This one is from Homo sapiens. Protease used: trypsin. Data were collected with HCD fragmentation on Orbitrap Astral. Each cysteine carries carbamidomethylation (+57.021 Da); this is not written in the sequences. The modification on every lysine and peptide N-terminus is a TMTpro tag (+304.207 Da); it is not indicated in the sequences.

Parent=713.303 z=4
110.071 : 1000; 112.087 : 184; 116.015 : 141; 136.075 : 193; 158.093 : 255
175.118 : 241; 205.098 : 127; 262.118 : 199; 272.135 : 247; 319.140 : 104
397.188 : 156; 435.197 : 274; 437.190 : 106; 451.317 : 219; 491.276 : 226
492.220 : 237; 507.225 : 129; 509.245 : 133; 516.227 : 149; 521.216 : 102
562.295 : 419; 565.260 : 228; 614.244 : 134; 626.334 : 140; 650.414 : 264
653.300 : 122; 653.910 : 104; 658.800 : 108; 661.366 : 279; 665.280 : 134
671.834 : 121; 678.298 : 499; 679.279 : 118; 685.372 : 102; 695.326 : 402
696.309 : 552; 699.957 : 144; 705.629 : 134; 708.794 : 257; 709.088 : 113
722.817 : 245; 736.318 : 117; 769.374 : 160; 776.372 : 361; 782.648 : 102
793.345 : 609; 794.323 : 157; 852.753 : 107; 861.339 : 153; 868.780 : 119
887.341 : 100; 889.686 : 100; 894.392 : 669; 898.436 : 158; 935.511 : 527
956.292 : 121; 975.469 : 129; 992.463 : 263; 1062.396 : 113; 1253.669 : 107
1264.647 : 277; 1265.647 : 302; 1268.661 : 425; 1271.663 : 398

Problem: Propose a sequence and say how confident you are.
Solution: PCVCNGHADECNTHTGACLGCR
Confidence: confident, 99%

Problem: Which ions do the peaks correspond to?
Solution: 110.071 -> imm(H), 112.087 -> imm(R-NH3), 158.093 -> y1-NH3, 175.118 -> y1, 507.225 -> y9-H2O++, 516.227 -> y9++, 562.295 -> b2, 565.260 -> b7++, 661.366 -> b3, 665.280 -> y5, 705.629 -> b16+++, 708.794 -> precursor-H2O++++, 722.817 -> b10++, 736.318 -> y6, 782.648 -> b18+++, 793.345 -> y7, 794.323 -> b11-NH3++, 861.339 -> y15++, 894.392 -> y8, 992.463 -> b6

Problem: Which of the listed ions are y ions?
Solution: y1, y5, y6, y7, y8, y9 and y15.